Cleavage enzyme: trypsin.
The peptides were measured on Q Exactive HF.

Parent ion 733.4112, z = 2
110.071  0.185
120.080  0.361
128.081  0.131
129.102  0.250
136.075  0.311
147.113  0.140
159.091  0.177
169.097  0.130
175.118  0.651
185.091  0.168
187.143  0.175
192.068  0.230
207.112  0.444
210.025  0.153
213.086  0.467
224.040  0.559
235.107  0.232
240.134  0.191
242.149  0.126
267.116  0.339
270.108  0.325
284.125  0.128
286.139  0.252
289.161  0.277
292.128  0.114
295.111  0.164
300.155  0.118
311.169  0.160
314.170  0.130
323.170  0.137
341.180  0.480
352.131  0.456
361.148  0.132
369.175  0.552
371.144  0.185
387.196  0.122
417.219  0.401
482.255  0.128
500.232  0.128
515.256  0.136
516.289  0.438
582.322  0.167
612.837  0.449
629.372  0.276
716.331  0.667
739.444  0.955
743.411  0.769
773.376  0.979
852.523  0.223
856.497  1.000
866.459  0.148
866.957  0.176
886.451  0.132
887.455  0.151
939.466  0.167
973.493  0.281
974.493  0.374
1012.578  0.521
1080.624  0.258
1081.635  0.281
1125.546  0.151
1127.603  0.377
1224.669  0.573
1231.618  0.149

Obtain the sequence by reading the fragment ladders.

The neutral mass is 1464.808 Da for the 2+ precursor at m/z 733.4112.

The y series is read from the C-terminus and starts from water plus a proton (19.018):
y1 175.118: +156.100 = R
y? 289.161: +114.043 = tentatively N, or G + G
y? 417.219: +128.058 = Q
y? 516.289: +99.070 = V
y? 629.372: +113.083 = L/I
y? 743.411: +114.039 = N
y? 856.497: +113.086 = L/I
y? 1012.578: +156.081 = possibly G + V (order not shown)
y? 1127.603: +115.025 = D
y? 1224.669: +97.066 = P
MH+ exceeds the last y ion by 241.15, corresponding to possibly L/I + Q (order not shown)

Together the steps give (241.15 Da)PD(156.081 Da)LNLVQ(114.043 Da)R, with each open stretch written as its mass. L stands for leucine or isoleucine, which have the same mass.

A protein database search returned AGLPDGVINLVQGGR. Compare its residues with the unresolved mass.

241.15: AGL, 241.143 by calculation
156.081: GV, 156.090 by calculation
114.043: GG, 114.043 by calculation
Total: 1464.805 Da calculated, 1464.808 Da from the precursor.

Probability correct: 0.98
Peak assignments:
856.497: y8
743.411: y7
175.118: y1
1224.669: y12
369.175: int PDGV
1012.578: y10
612.837: y12 2+
516.289: y5
417.219: y4
1127.603: y11
270.108: int PDG
289.161: y3
629.372: y6
242.149: b3